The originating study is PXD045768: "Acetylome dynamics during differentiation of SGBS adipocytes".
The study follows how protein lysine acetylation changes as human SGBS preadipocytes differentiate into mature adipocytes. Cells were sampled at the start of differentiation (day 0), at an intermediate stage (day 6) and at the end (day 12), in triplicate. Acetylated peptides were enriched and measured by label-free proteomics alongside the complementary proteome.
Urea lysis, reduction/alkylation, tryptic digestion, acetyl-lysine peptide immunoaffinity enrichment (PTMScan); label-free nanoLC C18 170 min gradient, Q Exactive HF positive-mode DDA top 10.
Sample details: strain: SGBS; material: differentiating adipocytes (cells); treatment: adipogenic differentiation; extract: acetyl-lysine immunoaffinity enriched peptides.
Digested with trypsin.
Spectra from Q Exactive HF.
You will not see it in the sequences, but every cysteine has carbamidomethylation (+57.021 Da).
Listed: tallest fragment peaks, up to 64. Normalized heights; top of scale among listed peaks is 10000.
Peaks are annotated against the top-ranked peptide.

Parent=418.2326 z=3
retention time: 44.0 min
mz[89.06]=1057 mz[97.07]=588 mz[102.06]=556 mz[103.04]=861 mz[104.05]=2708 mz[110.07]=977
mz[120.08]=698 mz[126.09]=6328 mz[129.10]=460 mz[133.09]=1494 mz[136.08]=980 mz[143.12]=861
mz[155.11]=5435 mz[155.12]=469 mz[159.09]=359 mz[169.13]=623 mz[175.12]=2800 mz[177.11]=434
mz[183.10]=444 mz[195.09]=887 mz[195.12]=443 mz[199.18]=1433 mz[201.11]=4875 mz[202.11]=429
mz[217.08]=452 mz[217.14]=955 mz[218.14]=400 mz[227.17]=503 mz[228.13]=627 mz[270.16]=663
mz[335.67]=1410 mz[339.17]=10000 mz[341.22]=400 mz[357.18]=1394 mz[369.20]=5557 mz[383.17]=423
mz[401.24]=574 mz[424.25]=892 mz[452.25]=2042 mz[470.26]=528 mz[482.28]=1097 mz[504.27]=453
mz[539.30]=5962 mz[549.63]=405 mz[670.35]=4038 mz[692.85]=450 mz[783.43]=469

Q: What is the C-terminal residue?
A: The residue is arginine (R).

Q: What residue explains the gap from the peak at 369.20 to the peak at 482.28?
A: The residue mass of leucine or isoleucine (L/I) is 113.08, which matches the gap of 113.08.

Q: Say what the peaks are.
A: 175.12 y1, 369.20 y3, 482.28 y4, 539.30 y5, 270.16 y5(2+), 670.35 y6, 335.67 y6(2+), 783.43 y7, 357.18 b3, 470.26 b4, 339.17 b3-18, 452.25 b4-18, 102.06 a1, 195.09 internal GH, 199.18 internal LI-28, 227.17 internal LI, 228.13 internal GK(ac), 341.22 internal GK(ac)L, 104.05 immonium M, 110.07 immonium H, 126.09 immonium K(ac)-17, 143.12 immonium K(ac)

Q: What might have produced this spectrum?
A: EGK(ac)LIMGIGHR
Probability: 0.95

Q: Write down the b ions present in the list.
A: b3 and b4.

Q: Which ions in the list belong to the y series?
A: y1, y3, y4, y5, y6 and y7.